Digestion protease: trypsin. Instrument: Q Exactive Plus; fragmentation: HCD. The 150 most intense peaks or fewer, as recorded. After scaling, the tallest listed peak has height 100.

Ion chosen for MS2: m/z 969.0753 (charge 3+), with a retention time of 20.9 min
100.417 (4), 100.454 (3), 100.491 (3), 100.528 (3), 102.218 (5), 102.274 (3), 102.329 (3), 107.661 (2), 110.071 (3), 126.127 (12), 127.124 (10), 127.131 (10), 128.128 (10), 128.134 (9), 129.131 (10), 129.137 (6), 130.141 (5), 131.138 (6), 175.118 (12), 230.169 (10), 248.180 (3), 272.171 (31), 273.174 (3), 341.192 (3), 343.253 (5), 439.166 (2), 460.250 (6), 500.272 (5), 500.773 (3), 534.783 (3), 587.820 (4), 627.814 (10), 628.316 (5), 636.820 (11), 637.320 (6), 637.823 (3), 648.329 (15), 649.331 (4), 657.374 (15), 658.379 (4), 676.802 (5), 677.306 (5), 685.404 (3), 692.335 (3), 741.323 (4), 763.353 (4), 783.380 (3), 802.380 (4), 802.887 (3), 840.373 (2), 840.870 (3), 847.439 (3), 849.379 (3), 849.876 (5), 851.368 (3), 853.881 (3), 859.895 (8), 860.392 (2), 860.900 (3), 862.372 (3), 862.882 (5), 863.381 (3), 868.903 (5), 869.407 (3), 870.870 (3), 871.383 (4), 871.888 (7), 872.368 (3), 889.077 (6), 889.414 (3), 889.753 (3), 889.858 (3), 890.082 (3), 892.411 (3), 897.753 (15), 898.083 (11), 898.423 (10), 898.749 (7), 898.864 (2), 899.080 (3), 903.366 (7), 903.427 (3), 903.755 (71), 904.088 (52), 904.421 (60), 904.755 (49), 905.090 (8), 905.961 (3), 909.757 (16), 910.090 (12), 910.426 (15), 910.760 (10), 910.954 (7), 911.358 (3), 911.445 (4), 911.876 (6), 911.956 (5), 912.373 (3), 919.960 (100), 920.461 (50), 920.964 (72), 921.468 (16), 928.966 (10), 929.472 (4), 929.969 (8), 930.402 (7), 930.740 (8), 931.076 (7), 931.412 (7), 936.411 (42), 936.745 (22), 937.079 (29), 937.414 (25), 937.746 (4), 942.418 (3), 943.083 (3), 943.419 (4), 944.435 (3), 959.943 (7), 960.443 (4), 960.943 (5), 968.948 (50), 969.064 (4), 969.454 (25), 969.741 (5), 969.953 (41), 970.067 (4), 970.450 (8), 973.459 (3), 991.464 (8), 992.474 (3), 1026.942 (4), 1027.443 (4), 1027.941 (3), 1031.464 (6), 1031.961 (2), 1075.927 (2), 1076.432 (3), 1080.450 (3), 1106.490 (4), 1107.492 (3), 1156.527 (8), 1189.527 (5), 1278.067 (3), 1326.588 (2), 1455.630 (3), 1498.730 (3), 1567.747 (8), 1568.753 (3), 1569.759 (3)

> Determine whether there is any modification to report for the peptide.
Yep: a TMT 6/10/11-plex tag on the N-terminus, phosphorylation on S8 and phosphorylation on T13.

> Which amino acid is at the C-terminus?
Arginine, R.

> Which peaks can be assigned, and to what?
y1+ 175.118 | y4+ 460.250 | y6+ 648.329 | y7+ 763.353 | y9+ 991.464 | y10+ 1106.490 | b1+ 343.253 | b4+ 657.374 | b7++ 500.272 | b10++ 676.802 | b11++ 741.323 | y9-H2O+ 973.459 | y11-H3PO4+ 1189.527 | y12-H3PO4+ 1326.588 | y13-H3PO4+ 1455.630 | y19-H3PO4++ 1075.927 | b8-H3PO4++ 534.783 | b10-H3PO4++ 627.814 | b11-H3PO4++ 692.335 | b13-H3PO4++ 851.368 | b17-H3PO4++ 1080.450 | precursor-H3PO4+++ 936.411 | precursor+++ 969.064 | immonium H 110.071 | tag ion 230.169 | reporter 126.127 | reporter 127.124 | reporter 127.131 | reporter 128.128 | reporter 128.134 | reporter 129.131 | reporter 129.137 | reporter 130.141 | reporter 131.138 | b7++ isotope 500.773 | b10-H3PO4++ isotope 628.316 | y6+ isotope 649.331 | b4+ isotope 658.379 | b10++ isotope 677.306 | precursor-H3PO4+++ isotope 936.745 | precursor-H3PO4+++ 2nd isotope 937.079 | precursor-H3PO4+++ 3rd isotope 937.414 | y9+ isotope 992.474 | y19-H3PO4++ isotope 1076.432 | y10+ isotope 1107.492

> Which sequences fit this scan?
1) (tmt)-LQADGERS(ph)ADEHT(ph)DEVDSTPTSR (confidence 99%)